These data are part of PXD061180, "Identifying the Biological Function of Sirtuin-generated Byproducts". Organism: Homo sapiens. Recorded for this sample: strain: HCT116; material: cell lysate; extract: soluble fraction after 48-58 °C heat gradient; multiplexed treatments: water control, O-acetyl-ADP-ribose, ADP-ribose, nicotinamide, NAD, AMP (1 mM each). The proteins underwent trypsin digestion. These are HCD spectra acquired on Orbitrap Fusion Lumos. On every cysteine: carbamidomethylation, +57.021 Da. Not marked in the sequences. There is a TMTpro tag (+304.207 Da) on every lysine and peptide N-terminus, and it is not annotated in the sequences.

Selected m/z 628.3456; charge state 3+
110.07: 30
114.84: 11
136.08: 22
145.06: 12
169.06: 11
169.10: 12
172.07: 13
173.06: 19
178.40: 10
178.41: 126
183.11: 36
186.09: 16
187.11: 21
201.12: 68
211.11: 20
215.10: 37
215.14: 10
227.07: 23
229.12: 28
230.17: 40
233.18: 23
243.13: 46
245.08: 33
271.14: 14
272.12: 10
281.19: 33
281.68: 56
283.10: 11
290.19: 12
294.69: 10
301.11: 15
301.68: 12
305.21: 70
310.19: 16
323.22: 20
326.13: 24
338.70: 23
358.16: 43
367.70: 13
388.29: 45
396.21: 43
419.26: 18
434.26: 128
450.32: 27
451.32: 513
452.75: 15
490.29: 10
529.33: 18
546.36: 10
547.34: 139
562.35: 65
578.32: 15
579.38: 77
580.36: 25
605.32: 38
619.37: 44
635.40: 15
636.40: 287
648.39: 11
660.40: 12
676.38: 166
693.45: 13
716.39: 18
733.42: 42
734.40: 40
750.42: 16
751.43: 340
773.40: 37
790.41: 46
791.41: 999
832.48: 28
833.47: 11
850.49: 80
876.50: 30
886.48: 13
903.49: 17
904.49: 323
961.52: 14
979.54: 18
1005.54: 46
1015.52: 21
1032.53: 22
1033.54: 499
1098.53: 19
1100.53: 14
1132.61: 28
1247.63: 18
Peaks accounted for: 451.32 (y1); 579.38 (y2); 290.19 (y2 2+); 636.40 (y3); 751.43 (y4); 850.49 (y5); 979.54 (y6); 434.26 (b1); 547.34 (b2); 676.38 (b3); 791.41 (b4); 904.49 (b5); 1033.54 (b6); 1132.61 (b7); 1247.63 (b8); 562.35 (y2-NH3); 281.68 (y2-NH3 2+); 619.37 (y3-NH3); 310.19 (y3-NH3 2+); 733.42 (y4-H2O); 734.40 (y4-NH3); 367.70 (y4-NH3 2+); 832.48 (y5-H2O); 833.47 (y5-NH3); 961.52 (y6-H2O); 716.39 (y10-H2O 2+); 529.33 (b2-H2O); 773.40 (b4-H2O); 886.48 (b5-H2O); 1015.52 (b6-H2O); 648.39 (a3); 876.50 (a5); 1005.54 (a6); 145.06 (DG-CO internal); 173.06 (DG internal); 186.09 (GQ internal); 187.11 (VD-CO internal); 201.12 (DL-CO internal); 215.10 (VD internal); 215.14 (LE-CO internal); 227.07 (ED-H2O internal); 229.12 (DL internal); 243.13 (LE internal); 245.08 (ED internal); 272.12 (VDG internal); 301.11 (DGQ internal); 358.16 (LED internal); 305.21 (intact tag)
Putative peptide: ELEDLEVDGQK (99%)
Elemental formula: C69[13C]14H137N15[15N]4O29; Monoisotopic mass: 1882.0181 Da; Precursor mass error: -1.6 ppm; Matched intensity: 83%; Cleavages seen: 10 of 10; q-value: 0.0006; Protein: RNA cytosine C(5)-methyltransferase NSUN2 (NSUN2, Q08J23); Species: Homo sapiens